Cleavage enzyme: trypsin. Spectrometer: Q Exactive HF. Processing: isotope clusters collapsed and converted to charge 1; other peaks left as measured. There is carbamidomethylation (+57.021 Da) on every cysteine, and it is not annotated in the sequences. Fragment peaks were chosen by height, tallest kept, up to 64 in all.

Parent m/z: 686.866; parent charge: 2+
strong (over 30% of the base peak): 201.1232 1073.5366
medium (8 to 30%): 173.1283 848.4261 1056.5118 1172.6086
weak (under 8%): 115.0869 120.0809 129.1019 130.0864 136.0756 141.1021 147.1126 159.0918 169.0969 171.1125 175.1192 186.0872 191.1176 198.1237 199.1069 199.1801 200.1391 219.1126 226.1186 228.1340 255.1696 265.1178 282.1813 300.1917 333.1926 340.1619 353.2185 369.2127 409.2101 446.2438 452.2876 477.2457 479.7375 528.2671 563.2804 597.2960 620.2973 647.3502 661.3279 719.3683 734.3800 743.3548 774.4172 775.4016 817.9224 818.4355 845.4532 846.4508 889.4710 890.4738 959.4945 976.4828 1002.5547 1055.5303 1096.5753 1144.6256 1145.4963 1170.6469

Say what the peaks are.
- y1 +K, 147.1126
- y2 +W, 333.1926
- y4 +GS, 477.2457
- y6 +GI, 647.3502
- y7 +S, 734.3800
- y8 +N, 848.4261
- y9 +Q, 976.4828
- y10 +P, 1073.5366
- y11 +V, 1172.6086
- b2 +SI, 201.1232
- b3 +V, 300.1917
- y1-H2O, 129.1019
- y1-NH3, 130.0864
- y9-H2O²⁺, 479.7375
- y10-H2O, 1055.5303
- y10-NH3, 1056.5118
- y10-H2O²⁺, 528.2671
- b3-H2O, 282.1813
- a2, 173.1283
- int. GI, 171.1125
- int. PQ-CO, 198.1237
- int. PQ, 226.1186
- int. GIG, 228.1340
- int. PQN, 340.1619
- int. PQNSGI, 597.2960
- immonium W, 159.0918

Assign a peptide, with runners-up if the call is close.
SIVPQNSGIGSWK
Confidence: 0.99

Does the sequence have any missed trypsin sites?
Count: 0.